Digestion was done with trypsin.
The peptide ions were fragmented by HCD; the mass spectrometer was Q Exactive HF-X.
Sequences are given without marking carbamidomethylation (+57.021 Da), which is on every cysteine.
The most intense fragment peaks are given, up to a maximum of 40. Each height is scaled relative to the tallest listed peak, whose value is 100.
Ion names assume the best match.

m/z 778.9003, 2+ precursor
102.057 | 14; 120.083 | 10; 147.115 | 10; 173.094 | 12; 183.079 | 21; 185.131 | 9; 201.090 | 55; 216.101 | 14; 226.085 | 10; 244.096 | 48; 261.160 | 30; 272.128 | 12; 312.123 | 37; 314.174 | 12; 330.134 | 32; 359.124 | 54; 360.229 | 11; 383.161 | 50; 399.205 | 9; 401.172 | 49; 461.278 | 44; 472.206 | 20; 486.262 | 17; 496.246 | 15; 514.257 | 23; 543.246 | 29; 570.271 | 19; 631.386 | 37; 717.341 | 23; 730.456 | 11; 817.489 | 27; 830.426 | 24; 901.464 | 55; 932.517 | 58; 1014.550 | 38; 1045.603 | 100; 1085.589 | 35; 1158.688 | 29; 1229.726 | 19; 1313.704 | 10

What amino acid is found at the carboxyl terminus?
Lysine, i.e. K.

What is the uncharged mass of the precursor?
M = (m/z − 1.00728) × 2 = 1555.786 Da.

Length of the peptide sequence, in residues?
Its length is 14 residues.

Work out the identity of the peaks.
147.12 y1, 399.21 y3, 570.27 y5, 717.34 y6, 830.43 y7, 901.46 y8, 1014.55 y9, 1085.59 y10, 1313.70 y12, 244.10 b2, 359.12 b3, 472.21 b4, 543.25 b5, 226.09 b2-H2O, 216.10 a2, 102.06 Imm-E, 120.08 Imm-F

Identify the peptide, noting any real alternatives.
NEDLAIALFGNHDK (near certain)

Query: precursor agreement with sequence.
Error in ppm: +14.7 (calculated m/z 778.8888).

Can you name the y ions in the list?
y1, y3, y5, y6, y7, y8, y9, y10 and y12.

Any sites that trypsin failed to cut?
None present.

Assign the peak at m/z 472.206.
The m/z 472.206 peak is b4, meaning the first 4 residues (NEDL), charge 1+.